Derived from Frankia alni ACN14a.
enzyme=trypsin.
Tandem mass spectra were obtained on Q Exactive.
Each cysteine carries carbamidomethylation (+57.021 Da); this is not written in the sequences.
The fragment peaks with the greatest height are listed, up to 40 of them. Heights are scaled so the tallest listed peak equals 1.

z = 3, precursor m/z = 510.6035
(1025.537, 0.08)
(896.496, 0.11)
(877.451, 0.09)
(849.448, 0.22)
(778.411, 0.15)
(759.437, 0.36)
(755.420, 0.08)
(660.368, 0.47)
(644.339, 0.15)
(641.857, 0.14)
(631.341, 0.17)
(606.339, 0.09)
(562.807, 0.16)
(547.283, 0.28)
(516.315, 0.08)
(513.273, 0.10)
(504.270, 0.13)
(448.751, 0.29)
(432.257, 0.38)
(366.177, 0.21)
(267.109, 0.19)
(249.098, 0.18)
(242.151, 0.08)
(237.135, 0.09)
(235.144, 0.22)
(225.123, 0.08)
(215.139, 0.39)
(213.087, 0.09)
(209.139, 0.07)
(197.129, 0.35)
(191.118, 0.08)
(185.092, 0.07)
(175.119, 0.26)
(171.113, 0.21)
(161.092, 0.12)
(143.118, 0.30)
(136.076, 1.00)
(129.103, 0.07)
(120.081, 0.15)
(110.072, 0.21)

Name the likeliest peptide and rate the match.
ELYVEHVLDSGLR 0.99

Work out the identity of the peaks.
175.119 [y(1) +R], 432.257 [y(4) +SGL], 547.283 [y(5) +D], 660.368 [y(6) +L], 759.437 [y(7) +V], 896.496 [y(8) +H], 448.751 [y(8)(2+)], 1025.537 [y(9) +E], 513.273 [y(9)(2+)], 562.807 [y(10)(2+) +V], 644.339 [y(11)(2+) +Y], 504.270 [y(9)-H2O(2+)], 225.123 [b(2)-H2O], 215.139 [a(2)], 209.139 [internal-HV-CO], 237.135 [internal-HV], 249.098 [internal-EH-H2O], 267.109 [internal-EH], 366.177 [internal-VEH], 110.072 [Imm-H], 136.076 [Imm-Y]
Likely also present: GLAFDELVR (2+), giving 171.113 [b(2)], 242.151 [b(3)], 516.315 [y(4)], 631.341 [y(5)], 778.411 [y(6)], 849.448 [y(7)]